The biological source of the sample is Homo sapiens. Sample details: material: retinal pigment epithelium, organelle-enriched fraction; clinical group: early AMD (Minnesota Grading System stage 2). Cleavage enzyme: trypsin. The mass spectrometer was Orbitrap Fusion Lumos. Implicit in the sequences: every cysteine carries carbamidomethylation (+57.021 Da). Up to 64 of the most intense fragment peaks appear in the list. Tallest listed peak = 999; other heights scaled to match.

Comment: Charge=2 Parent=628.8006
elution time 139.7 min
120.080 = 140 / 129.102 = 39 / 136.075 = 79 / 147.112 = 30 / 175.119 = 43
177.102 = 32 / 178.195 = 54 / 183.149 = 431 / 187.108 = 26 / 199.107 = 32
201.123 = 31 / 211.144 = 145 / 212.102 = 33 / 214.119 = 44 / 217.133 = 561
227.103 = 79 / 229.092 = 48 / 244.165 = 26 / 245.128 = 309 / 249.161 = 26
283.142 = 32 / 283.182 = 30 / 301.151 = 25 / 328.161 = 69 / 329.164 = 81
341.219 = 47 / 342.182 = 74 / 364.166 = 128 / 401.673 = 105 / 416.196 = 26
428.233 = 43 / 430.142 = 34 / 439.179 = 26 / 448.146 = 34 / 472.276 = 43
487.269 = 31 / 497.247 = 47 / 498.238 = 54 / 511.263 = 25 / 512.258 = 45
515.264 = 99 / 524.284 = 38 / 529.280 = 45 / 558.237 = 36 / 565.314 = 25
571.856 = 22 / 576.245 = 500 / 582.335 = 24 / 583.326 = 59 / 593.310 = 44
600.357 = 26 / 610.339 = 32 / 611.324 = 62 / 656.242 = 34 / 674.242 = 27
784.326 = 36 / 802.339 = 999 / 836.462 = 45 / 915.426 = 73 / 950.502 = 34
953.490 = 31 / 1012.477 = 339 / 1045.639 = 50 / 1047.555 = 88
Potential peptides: {"PFPIPEPDGCK": 0.99}
Modified residues: only the fixed ones
Elemental formula: C57H85N13O17S
Precursor error: -3.2 ppm
Intensity explained: 69%
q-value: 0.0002
Source protein: NPC intracellular cholesterol transporter 2 (NPC2, P61916)
Protein's organism: Homo sapiens
Neutral mass: 1255.587 Da
Cleavage: one end was not made by the enzyme
Peak identities: y1 147.11, y3 364.17, y5 576.25, y7 802.34, y7++ 401.67, y8 915.43, y9 1012.48, b2 245.13, b3 342.18, y1-H2O 129.10, y5-H2O 558.24, y7-H2O 784.33, a2 217.13, PI-CO internal 183.15, PE-CO internal 199.11, PI internal 211.14, PE internal 227.10, PDGC internal 430.14, imm. F 120.08